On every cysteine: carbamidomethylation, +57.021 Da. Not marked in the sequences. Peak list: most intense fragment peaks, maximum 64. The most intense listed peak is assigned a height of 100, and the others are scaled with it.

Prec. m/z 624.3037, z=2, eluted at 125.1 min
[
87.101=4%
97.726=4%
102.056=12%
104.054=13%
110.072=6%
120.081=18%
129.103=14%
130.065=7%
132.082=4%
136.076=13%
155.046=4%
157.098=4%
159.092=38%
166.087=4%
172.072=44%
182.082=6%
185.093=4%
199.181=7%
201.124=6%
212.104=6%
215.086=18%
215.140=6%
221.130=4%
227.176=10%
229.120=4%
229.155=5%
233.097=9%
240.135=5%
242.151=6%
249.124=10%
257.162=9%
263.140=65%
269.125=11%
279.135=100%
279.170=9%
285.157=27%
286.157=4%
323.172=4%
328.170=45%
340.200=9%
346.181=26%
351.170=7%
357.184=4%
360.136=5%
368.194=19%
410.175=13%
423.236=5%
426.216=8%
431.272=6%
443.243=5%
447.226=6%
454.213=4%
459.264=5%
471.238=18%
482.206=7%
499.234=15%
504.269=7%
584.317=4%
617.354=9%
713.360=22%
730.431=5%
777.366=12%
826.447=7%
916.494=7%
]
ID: GNLWPNGVMPY
ID confidence: confident
Elemental formula: C58H82N14O15S
Error: +9.9 ppm
Cleavages seen: 6 of 10
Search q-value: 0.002
Protein's organism: Nematostella vectensis
Observed mass: 1246.593 Da
Cleavage: one end was not made by the enzyme
Ion assignments: 182.082 y1 | 279.135 y2 | 410.175 y3 | 777.366 y7 | 172.072 b2 | 285.157 b3 | 471.238 b4 | 155.046 b2-NH3 | 454.213 b4-NH3 | 257.162 a3 | 443.243 a4 | 269.125 internal PNG | 328.170 internal VMP | 368.194 internal PNGV | 499.234 internal PNGVM | 104.054 immonium M | 136.076 immonium Y | 159.092 immonium W

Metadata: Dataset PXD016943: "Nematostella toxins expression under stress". Sampled organism(s): Nematostella vectensis. Experimental condition: material: whole polyps (3 females pooled); strain: North Carolina population; treatment: control (20 °C, normal conditions). Enzyme used for proteolysis: trypsin. Instrument: Q Exactive (fragmentation by HCD).